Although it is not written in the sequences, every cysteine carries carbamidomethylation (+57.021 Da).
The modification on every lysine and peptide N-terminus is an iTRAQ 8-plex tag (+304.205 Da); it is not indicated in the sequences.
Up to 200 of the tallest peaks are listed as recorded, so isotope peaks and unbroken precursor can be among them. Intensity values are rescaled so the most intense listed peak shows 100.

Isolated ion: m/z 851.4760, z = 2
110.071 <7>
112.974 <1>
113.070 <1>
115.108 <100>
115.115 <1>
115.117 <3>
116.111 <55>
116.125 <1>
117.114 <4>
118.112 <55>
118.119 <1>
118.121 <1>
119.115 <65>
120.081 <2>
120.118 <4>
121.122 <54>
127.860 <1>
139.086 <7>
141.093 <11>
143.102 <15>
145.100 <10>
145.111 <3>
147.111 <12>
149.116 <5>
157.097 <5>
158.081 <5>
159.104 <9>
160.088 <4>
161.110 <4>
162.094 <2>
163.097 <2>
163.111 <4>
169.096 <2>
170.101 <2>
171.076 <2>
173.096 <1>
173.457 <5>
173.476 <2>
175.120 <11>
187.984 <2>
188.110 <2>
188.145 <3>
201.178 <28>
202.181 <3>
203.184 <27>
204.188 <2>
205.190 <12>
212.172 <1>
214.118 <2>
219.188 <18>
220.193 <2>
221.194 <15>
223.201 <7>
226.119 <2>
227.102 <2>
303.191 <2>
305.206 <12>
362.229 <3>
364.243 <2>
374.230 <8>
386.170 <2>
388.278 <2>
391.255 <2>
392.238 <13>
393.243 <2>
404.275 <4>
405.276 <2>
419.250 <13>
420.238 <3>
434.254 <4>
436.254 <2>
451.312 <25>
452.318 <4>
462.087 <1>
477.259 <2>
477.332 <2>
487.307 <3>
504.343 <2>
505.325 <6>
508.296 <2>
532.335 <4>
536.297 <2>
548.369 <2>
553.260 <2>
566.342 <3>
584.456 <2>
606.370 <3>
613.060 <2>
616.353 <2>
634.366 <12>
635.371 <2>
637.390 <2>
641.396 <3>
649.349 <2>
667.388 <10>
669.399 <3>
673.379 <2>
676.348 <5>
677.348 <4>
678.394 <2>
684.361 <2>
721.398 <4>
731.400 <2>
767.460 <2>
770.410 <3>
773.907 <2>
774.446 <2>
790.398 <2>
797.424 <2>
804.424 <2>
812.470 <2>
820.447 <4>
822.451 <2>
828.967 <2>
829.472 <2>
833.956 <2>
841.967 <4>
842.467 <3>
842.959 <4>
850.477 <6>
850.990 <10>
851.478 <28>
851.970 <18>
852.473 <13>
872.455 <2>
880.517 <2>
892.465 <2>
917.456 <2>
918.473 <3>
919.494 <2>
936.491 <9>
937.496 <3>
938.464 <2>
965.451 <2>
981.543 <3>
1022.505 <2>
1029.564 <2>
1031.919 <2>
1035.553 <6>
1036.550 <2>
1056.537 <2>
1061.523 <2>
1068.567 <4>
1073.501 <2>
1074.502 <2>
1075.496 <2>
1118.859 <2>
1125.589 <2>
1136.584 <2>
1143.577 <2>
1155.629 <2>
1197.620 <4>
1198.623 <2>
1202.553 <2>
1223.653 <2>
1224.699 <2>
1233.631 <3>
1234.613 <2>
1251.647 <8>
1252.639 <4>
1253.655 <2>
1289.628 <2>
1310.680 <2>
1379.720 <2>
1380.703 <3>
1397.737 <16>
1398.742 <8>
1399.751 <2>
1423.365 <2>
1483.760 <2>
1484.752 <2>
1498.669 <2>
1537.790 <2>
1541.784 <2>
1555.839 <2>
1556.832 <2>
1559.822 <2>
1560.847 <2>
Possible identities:
  SLESTNVTDK, probability 99%
Mods: only the fixed ones | Calculated mass: 1700.9406 Da | Error: -1.9 ppm | Backbone bonds with an ion: 9 of 9 | Residues the ladder does not order: none
Fragment ions:
ion	m/z
y1	451.312
y2	566.342
y3	667.388
y6	981.543
y7	1068.567
y8	1197.620
y9	1310.680
b1	392.238
b2	505.325
b3	634.366
b4	721.398
b5	822.451
b6	936.491
b7	1035.553
b8	1136.584
b9	1251.647
b2-H2O	487.307
b3-H2O	616.353
b5-H2O	804.424
b6-H2O	918.473
b9-H2O	1233.631
b9-NH3	1234.613
a1	364.243
a2	477.332
a3	606.370
precursor-NH3²⁺	842.959
tag reporter	115.108
tag reporter	115.115
tag reporter	115.117
tag reporter	116.111
tag reporter	117.114
tag reporter	118.112
tag reporter	118.119
tag reporter	118.121
tag reporter	119.115
tag reporter	120.118
tag reporter	121.122
b1 M+1	393.243
y1 M+1	452.318
b3 M+1	635.371
b6 M+1	937.496
b7 M+1	1036.550
y8 M+1	1198.623

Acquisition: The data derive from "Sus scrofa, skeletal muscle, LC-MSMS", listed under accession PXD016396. Species sampled: Sus scrofa domesticus. Sample details: run type: fraction series; strain: Duroc x Landrace x Large White crossbred; material: longissimus dorsi skeletal muscle; multiplexed diets: control (1.31% lysine), lysine deficiency (0.83% lysine), lysine rescue, pooled reference; fraction: 8. Digest: trypsin. The fragmentation method was HCD, and the measurements were made on Orbitrap Fusion.